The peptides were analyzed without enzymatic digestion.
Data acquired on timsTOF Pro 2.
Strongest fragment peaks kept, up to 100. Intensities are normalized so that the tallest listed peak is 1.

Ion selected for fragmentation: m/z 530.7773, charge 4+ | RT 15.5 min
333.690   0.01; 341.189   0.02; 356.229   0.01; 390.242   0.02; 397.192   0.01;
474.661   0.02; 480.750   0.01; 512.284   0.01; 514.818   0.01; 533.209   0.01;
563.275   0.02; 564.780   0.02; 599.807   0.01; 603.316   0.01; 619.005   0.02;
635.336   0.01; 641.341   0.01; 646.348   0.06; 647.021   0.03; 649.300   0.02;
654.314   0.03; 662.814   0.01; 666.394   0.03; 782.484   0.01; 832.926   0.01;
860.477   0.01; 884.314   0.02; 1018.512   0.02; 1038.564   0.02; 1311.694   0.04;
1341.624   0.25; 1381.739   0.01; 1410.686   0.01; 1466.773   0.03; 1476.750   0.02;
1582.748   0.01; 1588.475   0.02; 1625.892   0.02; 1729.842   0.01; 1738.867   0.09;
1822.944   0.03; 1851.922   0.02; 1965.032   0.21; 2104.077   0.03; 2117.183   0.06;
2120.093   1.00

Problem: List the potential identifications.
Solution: SPRTPDRVSETDIQRLLH - 99%

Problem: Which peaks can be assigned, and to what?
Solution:
333.69	y5 2+
341.19	b3
390.24	y6 2+
397.19	b7-NH3 2+
563.28	b10 2+
654.31	b6
662.81	b12-NH3 2+
666.39	y5
1341.62	b12
1466.77	y12
1582.75	b14
1738.87	b15
1851.92	b16
1965.03	b17
2120.09	parent

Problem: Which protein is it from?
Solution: Neuroendocrine protein 7B2 (Scg5, P27682), residues 26 to 43.